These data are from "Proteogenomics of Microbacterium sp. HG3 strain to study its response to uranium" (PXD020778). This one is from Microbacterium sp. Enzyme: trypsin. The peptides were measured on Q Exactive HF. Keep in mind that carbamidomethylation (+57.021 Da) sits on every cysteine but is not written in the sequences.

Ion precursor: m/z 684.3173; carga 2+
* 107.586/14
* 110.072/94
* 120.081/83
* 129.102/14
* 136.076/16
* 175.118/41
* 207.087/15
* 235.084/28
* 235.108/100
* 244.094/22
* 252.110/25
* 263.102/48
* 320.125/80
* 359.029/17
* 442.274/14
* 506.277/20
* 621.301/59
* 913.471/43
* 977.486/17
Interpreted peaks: 175.118 y1; 506.277 y4; 621.301 y5; 977.486 y8; 263.102 b2; 320.125 b3; 442.274 y4-CH4SO; 913.471 y8-CH4SO; 235.108 a2; 244.094 internal DQ; 120.081 immonium F
Peptide matches:
#1 DFGADQLDAM(ox)LR (0.99)
Modified residues: oxidation on M10
Molecular formula: C57H90N16O21S
Calculated mass: 1366.6187 Da
Precursor error: +1.0 ppm
Backbone bonds with an ion: 6 of 11
Measured neutral mass: 1366.620 Da